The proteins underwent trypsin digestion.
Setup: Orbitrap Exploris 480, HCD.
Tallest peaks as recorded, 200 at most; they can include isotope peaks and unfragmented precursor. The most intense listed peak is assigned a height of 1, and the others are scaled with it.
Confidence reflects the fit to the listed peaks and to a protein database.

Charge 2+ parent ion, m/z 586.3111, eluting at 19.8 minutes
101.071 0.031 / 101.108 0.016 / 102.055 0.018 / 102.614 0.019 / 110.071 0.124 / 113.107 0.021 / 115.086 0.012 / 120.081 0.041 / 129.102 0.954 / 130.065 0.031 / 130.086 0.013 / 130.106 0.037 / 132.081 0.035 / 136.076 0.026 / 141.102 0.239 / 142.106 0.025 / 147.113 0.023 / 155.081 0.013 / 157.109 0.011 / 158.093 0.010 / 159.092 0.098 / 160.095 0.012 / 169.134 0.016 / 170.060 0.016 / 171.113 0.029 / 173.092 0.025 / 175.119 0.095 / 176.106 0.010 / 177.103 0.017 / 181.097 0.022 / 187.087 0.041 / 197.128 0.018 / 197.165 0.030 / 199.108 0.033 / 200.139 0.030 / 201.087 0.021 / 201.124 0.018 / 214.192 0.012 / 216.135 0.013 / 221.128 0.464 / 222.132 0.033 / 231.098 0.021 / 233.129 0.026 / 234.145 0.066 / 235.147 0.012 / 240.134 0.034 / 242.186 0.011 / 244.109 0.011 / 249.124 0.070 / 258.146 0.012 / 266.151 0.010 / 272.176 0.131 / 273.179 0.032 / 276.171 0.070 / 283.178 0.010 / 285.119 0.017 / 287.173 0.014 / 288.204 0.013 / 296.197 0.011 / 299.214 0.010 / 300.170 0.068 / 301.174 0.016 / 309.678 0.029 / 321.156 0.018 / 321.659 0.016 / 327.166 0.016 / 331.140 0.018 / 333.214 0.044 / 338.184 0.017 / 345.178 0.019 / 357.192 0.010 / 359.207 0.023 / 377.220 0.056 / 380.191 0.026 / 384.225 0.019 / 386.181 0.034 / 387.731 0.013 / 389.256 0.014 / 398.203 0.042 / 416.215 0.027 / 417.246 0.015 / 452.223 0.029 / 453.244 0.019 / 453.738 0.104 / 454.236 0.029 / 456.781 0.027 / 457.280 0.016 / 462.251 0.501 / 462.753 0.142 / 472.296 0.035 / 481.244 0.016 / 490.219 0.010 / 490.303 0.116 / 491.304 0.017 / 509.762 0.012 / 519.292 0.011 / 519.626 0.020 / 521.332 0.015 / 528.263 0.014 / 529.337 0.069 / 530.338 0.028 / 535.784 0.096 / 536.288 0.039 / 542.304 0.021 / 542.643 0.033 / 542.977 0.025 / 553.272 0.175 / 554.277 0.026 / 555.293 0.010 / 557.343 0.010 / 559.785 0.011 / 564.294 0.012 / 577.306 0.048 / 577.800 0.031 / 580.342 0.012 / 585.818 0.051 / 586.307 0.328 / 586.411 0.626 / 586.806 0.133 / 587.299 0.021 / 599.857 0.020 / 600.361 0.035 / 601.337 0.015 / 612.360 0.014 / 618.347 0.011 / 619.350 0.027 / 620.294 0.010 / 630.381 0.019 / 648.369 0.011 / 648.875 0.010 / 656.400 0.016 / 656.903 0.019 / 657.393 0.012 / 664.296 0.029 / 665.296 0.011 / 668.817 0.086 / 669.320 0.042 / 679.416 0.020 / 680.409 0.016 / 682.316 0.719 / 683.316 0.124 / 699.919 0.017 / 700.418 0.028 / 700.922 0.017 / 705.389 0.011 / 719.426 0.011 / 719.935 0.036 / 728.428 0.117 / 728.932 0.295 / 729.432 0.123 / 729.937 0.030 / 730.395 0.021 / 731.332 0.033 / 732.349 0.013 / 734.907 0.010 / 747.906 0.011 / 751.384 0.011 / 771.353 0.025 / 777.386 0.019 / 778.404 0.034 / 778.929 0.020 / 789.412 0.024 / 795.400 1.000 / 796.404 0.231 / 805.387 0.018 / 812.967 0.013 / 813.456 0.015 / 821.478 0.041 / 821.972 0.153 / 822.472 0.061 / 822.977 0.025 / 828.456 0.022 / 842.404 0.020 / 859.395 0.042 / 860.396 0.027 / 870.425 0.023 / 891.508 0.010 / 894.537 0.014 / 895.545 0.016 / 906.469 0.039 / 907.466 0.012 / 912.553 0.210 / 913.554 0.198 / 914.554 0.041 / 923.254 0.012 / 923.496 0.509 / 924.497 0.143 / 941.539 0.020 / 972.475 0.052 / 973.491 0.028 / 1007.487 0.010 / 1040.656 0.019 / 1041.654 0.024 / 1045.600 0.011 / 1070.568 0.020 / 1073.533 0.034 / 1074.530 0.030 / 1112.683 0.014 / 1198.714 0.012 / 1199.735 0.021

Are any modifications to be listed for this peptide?
No, none to report.

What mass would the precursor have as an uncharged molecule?
The expression (m/z − 1.00728) × 2 evaluates to 1170.608 Da.

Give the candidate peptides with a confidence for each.
TFKIETNYR
Conf.: 99%

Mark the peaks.
K immonium (101.11) | E immonium (102.06) | F immonium (120.08) | Y immonium (136.08) | y1-H2O (157.11) | y1-NH3 (158.09) | y1 (175.12) | internal-KI-CO (214.19) | a2 (221.13) | a2 M+1 (222.13) | internal-ET (231.10) | internal-KI (242.19) | b2 (249.12) | internal-FK (276.17) | y2-NH3 (321.16) | y2 (338.18) | b3-H2O (359.21) | b3 (377.22) | internal-FKI (389.26) | y6^2 (398.20) | y3 (452.22) | y7-H2O^2 (453.24) | y7-NH3^2 (453.74) | y7-NH3^2 M+1 (454.24) | y7^2 (462.25) | y7^2 M+1 (462.75) | b4-H2O (472.30) | b4 (490.30) | b4 M+1 (491.30) | y8^2 (535.78) | y8^2 M+1 (536.29) | y4 (553.27) | y4 M+1 (554.28) | parent-H2O^2 (577.31) | parent-NH3^2 (577.80) | parent^2 (586.31) | parent^2 M+1 (586.81) | b5-H2O (601.34) | b5 (619.35) | y5 (682.32) | y5 M+1 (683.32) | y6-H2O (777.39) | y6 (795.40) | y6 M+1 (796.40) | y7-NH3 (906.47) | y7-NH3 M+1 (907.47) | y7 (923.50) | y7 M+1 (924.50) | y8 (1070.57)
Likely co-fragmented peptide: IWGSLSAKPGKTPVVSK/3 at m/z 585.68, with y1 (147.11) | y2 (234.15) | b2 (300.17) | y3 (333.21) | b3 (357.19) | y5 (529.34) | y6 (630.38) | y9 (912.55) | y12 (1198.71)